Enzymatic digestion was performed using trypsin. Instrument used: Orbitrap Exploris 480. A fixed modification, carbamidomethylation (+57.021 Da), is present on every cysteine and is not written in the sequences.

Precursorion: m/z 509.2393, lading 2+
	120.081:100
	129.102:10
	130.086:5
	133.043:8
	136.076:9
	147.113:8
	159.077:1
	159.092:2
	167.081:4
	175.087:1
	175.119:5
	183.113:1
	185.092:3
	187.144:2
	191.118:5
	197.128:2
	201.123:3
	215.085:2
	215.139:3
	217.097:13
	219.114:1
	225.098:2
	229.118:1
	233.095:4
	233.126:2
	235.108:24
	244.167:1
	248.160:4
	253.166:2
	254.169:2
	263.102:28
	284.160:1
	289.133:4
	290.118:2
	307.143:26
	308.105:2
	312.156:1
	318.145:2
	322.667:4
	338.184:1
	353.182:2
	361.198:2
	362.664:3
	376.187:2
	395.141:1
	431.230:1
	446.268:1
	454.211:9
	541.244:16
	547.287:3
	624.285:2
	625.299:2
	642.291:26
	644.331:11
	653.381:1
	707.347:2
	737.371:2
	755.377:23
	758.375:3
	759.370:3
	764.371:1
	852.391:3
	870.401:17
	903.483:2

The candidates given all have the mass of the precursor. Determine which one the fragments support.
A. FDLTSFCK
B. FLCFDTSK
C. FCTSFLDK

A: FDLTSFCK. In terms of matched b and y ions, the counts are 9 for A, 2 for B and 3 for C.

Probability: 0.99
Interpreted peaks:
| m/z | ion |
|---|---|
| 120.081 | imm F |
| 263.102 | b2+ |
| 307.143 | y2+ |
| 642.291 | y5+ |
| 235.108 | a2+ |
| 755.377 | y6+ |
| 870.401 | y7+ |
| 541.244 | y4+ |
| 129.102 | y1-H2O+ |
| 454.211 | y3+ |
| 147.113 | y1+ |
| 133.043 | imm C(cam) |
| 130.086 | y1-NH3+ |
| 289.133 | y2-H2O+ |
| 201.123 | internal DL-CO |
| 215.139 | internal LT |
| 852.391 | y7-H2O+ |
| 290.118 | y2-NH3+ |
| 737.371 | y6-H2O+ |
| 376.187 | b3+ |
| 187.144 | internal LT-CO |
| 624.285 | y5-H2O+ |
| 308.105 | internal FC |
| 197.128 | internal LT-H2O |
| 395.141 | internal SFC |
| 229.118 | internal DL |